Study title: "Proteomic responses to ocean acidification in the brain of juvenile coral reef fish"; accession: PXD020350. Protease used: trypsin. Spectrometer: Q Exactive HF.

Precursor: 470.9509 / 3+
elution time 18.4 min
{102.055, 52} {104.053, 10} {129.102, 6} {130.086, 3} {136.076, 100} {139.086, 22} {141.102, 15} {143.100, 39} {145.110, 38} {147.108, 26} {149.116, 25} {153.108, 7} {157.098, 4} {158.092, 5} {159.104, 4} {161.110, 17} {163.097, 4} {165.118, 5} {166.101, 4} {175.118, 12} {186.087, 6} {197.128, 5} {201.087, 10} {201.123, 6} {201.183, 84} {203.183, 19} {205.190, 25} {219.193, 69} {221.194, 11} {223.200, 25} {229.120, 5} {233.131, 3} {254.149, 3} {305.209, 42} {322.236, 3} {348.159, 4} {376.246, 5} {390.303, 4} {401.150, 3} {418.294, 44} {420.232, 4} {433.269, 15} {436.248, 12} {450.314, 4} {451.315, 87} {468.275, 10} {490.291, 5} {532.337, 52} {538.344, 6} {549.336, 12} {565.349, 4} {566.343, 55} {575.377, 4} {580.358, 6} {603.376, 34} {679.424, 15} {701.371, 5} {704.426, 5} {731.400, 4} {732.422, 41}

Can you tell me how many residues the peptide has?
7 amino acid residues.

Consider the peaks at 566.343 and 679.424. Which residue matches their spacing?
The difference is 113.081, which corresponds to leucine or isoleucine (L/I), residue mass 113.084.

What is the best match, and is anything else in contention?
[iTRAQ8plex]-INAEIDK[iTRAQ8plex]
P(correct): 99%

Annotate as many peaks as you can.
y1 (451.315), y2 (566.343), y3 (679.424), b1 (418.294), b2 (532.337), b3 (603.376), b4 (732.422), a1 (390.303), a3 (575.377), a4 (704.426), imm(E) (102.055), tag ion (305.209)

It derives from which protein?
Guanine nucleotide-binding protein subunit alpha (A0A3Q1EYS3), residues 21 to 27; number of other genes with the same peptide: 1.

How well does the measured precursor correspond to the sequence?
m/z (calc) = 470.9519; error = -2.2 ppm.

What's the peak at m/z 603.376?
The peak at m/z 603.376 belongs to b3, i.e. the first 3 residues (INA), charge 1+.